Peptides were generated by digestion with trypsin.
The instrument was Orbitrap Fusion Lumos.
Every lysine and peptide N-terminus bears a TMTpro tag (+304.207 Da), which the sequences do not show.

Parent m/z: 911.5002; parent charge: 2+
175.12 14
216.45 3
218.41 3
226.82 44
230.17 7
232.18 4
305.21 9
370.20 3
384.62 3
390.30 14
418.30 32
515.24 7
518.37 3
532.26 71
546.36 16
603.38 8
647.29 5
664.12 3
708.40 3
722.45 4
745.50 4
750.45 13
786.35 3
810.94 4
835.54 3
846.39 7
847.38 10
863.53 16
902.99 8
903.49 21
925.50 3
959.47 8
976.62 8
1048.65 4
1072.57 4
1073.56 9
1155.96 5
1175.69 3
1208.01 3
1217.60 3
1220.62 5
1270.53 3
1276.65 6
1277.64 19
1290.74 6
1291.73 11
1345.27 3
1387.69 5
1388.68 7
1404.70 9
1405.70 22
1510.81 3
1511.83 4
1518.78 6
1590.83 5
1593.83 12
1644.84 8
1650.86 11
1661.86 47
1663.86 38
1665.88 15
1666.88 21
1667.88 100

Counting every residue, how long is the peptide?
Peptide length = 13 residues.

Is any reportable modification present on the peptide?
Nope.

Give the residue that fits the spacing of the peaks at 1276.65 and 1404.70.
The match is glutamine (Q): gap 128.05, residue mass 128.06.

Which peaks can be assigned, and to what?
175.12 is y1, 305.21 is intact tag, 390.30 is a1, 418.30 is b1, 515.24 is y4-17, 518.37 is a2, 532.26 is y4, 546.36 is b2, 603.38 is b3, 647.29 is y5, 722.45 is a4, 750.45 is b4, 835.54 is a5, 846.39 is y7, 863.53 is b5, 902.99 is precursor-17(2+), 959.47 is y8, 976.62 is b6, 1072.57 is y9, 1175.69 is b8, 1276.65 is y11, 1290.74 is b9, 1387.69 is y12-17, 1388.68 is y12-17 M+1, 1404.70 is y12, 1510.81 is b11

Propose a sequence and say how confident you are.
LQGFIIAQDYGHR
Match probability: 99%

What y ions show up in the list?
y1, y4, y5, y7, y8, y9, y11 and y12.

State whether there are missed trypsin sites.
None.